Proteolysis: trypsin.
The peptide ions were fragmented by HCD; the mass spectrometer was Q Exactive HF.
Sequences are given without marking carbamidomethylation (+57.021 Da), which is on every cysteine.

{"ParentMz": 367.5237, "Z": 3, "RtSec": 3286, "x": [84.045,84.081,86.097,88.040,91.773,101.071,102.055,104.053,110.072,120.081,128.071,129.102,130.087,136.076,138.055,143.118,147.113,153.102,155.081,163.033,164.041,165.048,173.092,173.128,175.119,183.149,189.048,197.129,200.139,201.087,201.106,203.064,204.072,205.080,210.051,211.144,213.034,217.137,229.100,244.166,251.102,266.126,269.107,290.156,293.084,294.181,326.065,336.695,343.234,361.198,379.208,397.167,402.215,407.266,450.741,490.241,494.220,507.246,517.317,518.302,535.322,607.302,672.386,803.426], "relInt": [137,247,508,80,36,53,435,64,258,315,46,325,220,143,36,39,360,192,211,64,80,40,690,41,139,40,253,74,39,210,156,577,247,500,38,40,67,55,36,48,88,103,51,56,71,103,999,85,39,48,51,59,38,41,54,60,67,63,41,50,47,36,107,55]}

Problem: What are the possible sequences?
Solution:
1. AEPMHQLFK | 99%

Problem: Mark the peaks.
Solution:
  84.045 imm(E-H2O)
  84.081 imm(K-NH3)
  86.097 imm(L/I)
  101.071 imm(Q)
  102.055 imm(E)
  104.053 imm(M)
  110.072 imm(H)
  120.081 imm(F)
  129.102 y1-H2O
  130.087 y1-NH3
  147.113 y1
  173.092 a2
  201.087 b2
  294.181 y2
  336.695 y5++
  379.208 int. HQL
  397.167 int. MHQ
  402.215 y6++
  407.266 y3
  450.741 y7++
  494.220 int. PMHQ
  518.302 y4-NH3
  535.322 y4
  607.302 int. PMHQL
  672.386 y5
  803.426 y6

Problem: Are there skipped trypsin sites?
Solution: None.

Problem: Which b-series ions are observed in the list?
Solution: b2.